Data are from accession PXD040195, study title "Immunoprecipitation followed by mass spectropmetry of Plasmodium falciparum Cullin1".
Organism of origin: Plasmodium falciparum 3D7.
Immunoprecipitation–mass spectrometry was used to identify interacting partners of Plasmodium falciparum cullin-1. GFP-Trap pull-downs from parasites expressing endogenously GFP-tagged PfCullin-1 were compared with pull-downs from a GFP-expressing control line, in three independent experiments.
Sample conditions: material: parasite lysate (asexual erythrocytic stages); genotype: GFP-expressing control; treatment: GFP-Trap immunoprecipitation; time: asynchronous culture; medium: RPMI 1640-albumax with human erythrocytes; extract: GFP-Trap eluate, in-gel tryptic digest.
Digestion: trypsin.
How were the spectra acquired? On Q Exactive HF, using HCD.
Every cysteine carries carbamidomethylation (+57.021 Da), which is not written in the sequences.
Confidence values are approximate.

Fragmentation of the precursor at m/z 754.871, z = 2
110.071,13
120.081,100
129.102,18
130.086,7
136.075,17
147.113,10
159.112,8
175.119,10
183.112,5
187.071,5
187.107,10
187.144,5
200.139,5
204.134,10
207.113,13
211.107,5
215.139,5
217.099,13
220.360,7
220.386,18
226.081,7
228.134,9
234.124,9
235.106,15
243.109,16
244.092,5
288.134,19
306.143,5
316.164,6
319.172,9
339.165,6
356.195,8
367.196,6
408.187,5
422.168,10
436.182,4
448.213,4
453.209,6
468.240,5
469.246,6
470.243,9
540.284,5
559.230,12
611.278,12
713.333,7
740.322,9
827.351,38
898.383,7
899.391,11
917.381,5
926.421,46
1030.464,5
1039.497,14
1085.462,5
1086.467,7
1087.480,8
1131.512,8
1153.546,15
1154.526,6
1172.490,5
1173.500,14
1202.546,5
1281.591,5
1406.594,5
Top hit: LNQNIVSEYESGR [99%]
Modifications: none
Calculated monoisotopic mass: 1507.7267 Da
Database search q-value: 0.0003
Residues the ladder does not order: L1-N2, S11-G12
Assignments:
- 175.12: y1+
- 319.17: y3+
- 448.21: y4+
- 611.28: y5+
- 740.32: y6+
- 827.35: y7+
- 926.42: y8+
- 1039.50: y9+
- 1153.55: y10+
- 1281.59: y11+
- 228.13: b2+
- 356.20: b3+
- 211.11: b2-NH3+
- 339.17: b3-NH3+
- 453.21: b4-NH3+
- 200.14: a2+
- 136.08: immonium Y